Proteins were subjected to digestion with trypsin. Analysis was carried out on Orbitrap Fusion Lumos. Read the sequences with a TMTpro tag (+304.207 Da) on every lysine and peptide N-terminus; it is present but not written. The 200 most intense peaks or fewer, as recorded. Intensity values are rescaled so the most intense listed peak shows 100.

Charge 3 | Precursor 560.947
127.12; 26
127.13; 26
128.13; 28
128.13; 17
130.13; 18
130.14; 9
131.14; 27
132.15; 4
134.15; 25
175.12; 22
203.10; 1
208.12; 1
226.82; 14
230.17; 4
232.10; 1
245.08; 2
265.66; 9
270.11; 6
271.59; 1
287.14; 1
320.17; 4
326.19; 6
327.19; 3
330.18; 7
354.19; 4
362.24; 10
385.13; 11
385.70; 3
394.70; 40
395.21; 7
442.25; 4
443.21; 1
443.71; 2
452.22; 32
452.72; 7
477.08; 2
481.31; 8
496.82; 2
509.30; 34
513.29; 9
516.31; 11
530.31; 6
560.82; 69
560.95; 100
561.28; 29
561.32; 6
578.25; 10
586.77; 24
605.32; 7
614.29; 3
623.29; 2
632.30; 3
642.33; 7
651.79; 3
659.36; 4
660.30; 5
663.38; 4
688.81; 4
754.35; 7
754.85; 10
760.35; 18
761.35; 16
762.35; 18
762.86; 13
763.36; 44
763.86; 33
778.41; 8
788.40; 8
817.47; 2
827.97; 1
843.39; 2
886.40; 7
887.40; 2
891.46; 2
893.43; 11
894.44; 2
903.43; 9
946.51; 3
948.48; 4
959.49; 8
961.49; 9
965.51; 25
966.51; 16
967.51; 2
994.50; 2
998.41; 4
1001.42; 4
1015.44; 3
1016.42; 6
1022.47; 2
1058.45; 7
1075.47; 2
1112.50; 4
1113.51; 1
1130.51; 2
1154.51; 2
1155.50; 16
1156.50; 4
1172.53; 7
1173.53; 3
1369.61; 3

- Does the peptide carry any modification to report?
  Nope.

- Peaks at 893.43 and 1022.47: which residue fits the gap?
  Taking the difference yields 129.04, in agreement with glutamate (E), residue mass 129.04.

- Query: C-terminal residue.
  The residue is arginine (R).

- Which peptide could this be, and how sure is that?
  GFPGDDEEAQRR (99%)

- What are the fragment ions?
  127.12 -> reporter | 127.13 -> reporter | 128.13 -> reporter | 128.13 -> reporter | 130.13 -> reporter | 130.14 -> reporter | 131.14 -> reporter | 132.15 -> reporter | 134.15 -> reporter | 175.12 -> y1 | 245.08 -> int. DE | 265.66 -> y4(2+) | 270.11 -> int. PGD | 330.18 -> y5(2+) | 362.24 -> b1 | 385.13 -> int. PGDD | 385.70 -> y6-H2O(2+) | 394.70 -> y6(2+) | 395.21 -> y6(2+)+i | 442.25 -> y3-NH3 | 443.21 -> y7-H2O(2+) | 443.71 -> y7-NH3(2+) | 452.22 -> y7(2+) | 452.72 -> y7(2+)+i | 481.31 -> a2 | 509.30 -> b2 | 513.29 -> y4-NH3 | 530.31 -> y4 | 560.95 -> precursor(3+) | 561.28 -> precursor(3+)+i | 578.25 -> y10-NH3(2+) | 586.77 -> y10(2+) | 642.33 -> y5-NH3 | 651.79 -> y11-NH3(2+) | 659.36 -> y5 | 660.30 -> y11(2+) | 663.38 -> b4 | 778.41 -> b5 | 788.40 -> y6 | 886.40 -> y7-NH3 | 887.40 -> y7-NH3+i | 893.43 -> b6 | 894.44 -> b6+i | 903.43 -> y7 | 1001.42 -> y8-NH3 | 1022.47 -> b7 | 1058.45 -> y9-NH3 | 1075.47 -> y9 | 1154.51 -> y10-H2O | 1155.50 -> y10-NH3 | 1156.50 -> y10-NH3+i | 1172.53 -> y10 | 1173.53 -> y10+i
Likely also present: GQDLVER (2+, m/z 560.82): 516.31 -> y4 | 605.32 -> b3 | 817.47 -> b5 | 946.51 -> b6